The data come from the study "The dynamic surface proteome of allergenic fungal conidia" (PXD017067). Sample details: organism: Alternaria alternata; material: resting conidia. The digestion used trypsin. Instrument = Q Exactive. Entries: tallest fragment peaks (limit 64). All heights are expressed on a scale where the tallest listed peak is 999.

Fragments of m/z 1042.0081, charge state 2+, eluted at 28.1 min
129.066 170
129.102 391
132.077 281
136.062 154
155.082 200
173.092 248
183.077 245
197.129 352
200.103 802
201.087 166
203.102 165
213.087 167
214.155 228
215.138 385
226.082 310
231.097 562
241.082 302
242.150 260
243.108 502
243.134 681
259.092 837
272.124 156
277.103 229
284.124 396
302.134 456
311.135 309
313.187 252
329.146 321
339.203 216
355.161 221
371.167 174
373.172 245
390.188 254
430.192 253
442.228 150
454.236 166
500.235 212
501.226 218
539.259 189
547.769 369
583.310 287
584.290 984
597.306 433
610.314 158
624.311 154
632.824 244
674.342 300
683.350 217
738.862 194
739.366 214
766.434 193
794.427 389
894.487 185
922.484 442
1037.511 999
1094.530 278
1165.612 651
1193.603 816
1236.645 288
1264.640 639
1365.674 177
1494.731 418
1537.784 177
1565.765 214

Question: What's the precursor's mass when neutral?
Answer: 2082.002 Da, the result of (m/z minus 1.00728) times 2.

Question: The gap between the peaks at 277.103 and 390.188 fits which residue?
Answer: The spacing comes out at 113.085. That corresponds to leucine or isoleucine (L/I), residue mass 113.084.

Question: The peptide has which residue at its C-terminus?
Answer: That is glutamate (E).

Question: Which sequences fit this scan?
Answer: NQQGRPLQDGVATEAQIEE (very strong)

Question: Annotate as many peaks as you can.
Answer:
155.082 → int AT-H2O
173.092 → int AT
183.077 → int EA-H2O
200.103 → int AQ
201.087 → int EA
203.102 → int TE-CO
213.087 → int TE-H2O
214.155 → int LQ-CO
215.138 → int IE-CO
226.082 → b(2)-NH3
231.097 → int TE
242.150 → int LQ
243.108 → b(2)
243.134 → int IE
259.092 → y(2)-H2O
272.124 → int DGV
277.103 → y(2)
284.124 → int ATE-H2O
302.134 → int ATE
311.135 → int EAQ-H2O
313.187 → int AQI
329.146 → int EAQ
339.203 → int PLQ
371.167 → b(3)
373.172 → int ATEA
390.188 → y(3)
430.192 → int TEAQ
442.228 → int EAQI
500.235 → y(4)-H2O
539.259 → b(10)-NH3 2+
547.769 → b(10) 2+
584.290 → b(5)
597.306 → b(11) 2+
624.311 → b(12)-NH3 2+
632.824 → b(12) 2+
674.342 → b(13)-H2O 2+
683.350 → b(13) 2+
738.862 → b(14)-H2O 2+
739.366 → b(14)-H2O 2+ M+1
766.434 → a(7)
794.427 → b(7)
894.487 → a(8)
922.484 → b(8)
1037.511 → b(9)
1094.530 → b(10)
1165.612 → a(11)
1193.603 → b(11)
1236.645 → a(12)
1264.640 → b(12)
1494.731 → b(14)
1565.765 → b(15)

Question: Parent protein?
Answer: VWFA domain-containing protein (AA0117_g3831, A0A4V1WSI2, Alternaria alternata), residues 355 to 373; the same sequence is also encoded elsewhere (other genes: 1).